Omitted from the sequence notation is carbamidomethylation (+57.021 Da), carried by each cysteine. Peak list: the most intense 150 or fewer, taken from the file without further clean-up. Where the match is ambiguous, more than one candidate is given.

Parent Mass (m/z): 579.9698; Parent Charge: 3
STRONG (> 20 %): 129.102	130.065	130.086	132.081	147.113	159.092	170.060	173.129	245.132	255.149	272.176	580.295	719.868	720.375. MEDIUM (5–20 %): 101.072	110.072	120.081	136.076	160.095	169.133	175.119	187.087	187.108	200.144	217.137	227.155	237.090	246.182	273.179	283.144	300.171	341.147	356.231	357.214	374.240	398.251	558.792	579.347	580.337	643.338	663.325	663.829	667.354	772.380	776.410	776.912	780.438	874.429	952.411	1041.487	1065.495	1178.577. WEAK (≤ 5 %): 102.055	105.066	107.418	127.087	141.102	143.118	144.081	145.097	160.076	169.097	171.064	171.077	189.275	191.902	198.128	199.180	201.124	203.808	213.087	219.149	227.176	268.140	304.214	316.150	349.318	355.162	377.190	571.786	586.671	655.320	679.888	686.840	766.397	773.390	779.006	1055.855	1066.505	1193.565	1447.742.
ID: WLLQRPGDEGPDQVK
Certainty: 99%
Modifications: none; Share of listed intensity explained: 42%; Bonds covered: 9 of 14; Source protein: Semaphorin-3G (SEMA3G, Q9NS98); Residues: 614-628; Organism: Homo sapiens; Measured neutral mass: 1736.888 Da
Peak labels:
- 147.113: y1+
- 246.182: y2+
- 374.240: y3+
- 643.338: y6+
- 772.380: y7+
- 1041.487: y10+
- 663.325: y12++
- 719.868: y13++
- 776.410: y14++
- 300.171: b2+
- 129.102: y1-H2O+
- 130.086: y1-NH3+
- 356.231: y3-H2O+
- 357.214: y3-NH3+
- 272.176: a2+
- 341.147: PDQ internal
- 398.251: LQR internal
- 101.072: imm. Q
- 102.055: imm. E
- 159.092: imm. W
- 160.095: imm. W iso1
- 273.179: a2+ iso1
- 663.829: y12++ iso1
- 720.375: y13++ iso1
- 773.390: y7+ iso1
- 776.912: y14++ iso1

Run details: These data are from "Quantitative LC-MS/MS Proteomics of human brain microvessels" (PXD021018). The specimen is from Homo sapiens. Recorded for this sample: material: brain microvessels; extract: tryptic peptides (FASP). Digestion of the proteins employed trypsin. Instrument and fragmentation method: Q Exactive HF, HCD.